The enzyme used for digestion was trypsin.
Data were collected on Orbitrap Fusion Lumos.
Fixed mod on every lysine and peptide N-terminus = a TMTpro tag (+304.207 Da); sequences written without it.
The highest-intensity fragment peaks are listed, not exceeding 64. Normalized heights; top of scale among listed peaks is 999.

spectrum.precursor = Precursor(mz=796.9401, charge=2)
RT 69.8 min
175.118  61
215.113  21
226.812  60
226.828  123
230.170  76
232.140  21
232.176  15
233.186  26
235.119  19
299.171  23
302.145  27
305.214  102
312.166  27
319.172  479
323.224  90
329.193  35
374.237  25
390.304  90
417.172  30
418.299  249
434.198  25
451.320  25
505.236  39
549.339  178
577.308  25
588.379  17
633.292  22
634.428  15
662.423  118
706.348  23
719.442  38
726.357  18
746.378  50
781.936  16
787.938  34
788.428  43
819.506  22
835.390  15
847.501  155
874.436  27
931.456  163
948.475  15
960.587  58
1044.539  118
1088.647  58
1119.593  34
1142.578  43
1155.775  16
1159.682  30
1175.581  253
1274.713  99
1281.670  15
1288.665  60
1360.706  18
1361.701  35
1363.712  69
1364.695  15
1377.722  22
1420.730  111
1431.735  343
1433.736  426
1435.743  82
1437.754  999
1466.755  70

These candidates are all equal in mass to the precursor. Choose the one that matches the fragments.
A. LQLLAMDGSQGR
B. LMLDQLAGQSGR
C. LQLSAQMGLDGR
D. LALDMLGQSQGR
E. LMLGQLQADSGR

Candidate E, LMLGQLQADSGR.

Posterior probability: 99%
Explained peaks: y1 at 175.118, y2 at 232.140, y3 at 319.172, y4 at 434.198, y5 at 505.236, y6 at 633.292, y7 at 746.378, y8 at 874.436, y9 at 931.456, y10 at 1044.539, y11 at 1175.581, b1 at 418.299, b2 at 549.339, b3 at 662.423, b4 at 719.442, b5 at 847.501, b6 at 960.587, b7 at 1088.647, b8 at 1159.682, b9 at 1274.713, y2-NH3 at 215.113, y3-NH3 at 302.145, y4-NH3 at 417.172, a1 at 390.304, a3 at 634.428, a5 at 819.506, prec-H2O++ at 787.938, prec-NH3++ at 788.428, int(LGQ) at 299.171, cleaved tag at 305.214